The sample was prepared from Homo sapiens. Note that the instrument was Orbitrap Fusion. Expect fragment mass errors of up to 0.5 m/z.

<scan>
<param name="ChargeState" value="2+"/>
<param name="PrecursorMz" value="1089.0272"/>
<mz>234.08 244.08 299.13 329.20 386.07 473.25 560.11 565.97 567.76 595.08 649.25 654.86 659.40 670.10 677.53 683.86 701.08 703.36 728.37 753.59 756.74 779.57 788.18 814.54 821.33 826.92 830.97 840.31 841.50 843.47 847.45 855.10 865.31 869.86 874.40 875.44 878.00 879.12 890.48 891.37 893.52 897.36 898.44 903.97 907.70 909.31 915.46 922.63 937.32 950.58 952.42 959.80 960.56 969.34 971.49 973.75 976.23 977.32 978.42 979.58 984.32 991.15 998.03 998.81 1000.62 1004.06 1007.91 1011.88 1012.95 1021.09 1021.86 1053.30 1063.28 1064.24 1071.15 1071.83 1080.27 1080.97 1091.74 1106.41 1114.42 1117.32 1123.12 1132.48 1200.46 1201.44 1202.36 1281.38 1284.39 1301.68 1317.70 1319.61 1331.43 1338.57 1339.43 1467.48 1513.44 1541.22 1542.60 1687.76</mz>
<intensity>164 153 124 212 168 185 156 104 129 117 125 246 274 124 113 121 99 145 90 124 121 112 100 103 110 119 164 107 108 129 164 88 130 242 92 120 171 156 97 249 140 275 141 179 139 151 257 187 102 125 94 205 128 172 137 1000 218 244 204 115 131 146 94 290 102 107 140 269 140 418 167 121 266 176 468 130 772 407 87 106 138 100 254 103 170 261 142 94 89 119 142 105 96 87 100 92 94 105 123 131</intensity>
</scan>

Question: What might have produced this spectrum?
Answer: K(+8)PLTTSGFHHSEEGTSSSGSK(+8)
Estimated probability: 99%

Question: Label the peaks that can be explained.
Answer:
- 234.08: b2
- 299.13: y3
- 386.07: y4
- 560.11: y6
- 840.31: b8
- 865.31: y17++
- 976.23: y10
- 977.32: b9
- 1021.09: y20++
- 1063.28: y11
- 1064.24: y11 isotope
- 1080.27: prec-H2O++
- 1080.97: prec-NH3++
- 1114.42: b10
- 1200.46: y12
- 1201.44: b11
- 1202.36: b11 isotope
- 1467.48: y14-NH3

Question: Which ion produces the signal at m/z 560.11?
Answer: At m/z 560.11: y6, corresponding to the last 6 residues (SSSGSK), charge 1+.

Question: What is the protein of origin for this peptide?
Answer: Centrosomal protein of 170 kDa (CEP170, Q5SW79), residues 561 to 581.

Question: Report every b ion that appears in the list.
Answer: b2, b8, b9, b10 and b11.

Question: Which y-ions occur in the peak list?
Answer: y3, y4, y6, y10, y11, y12, y17 and y20.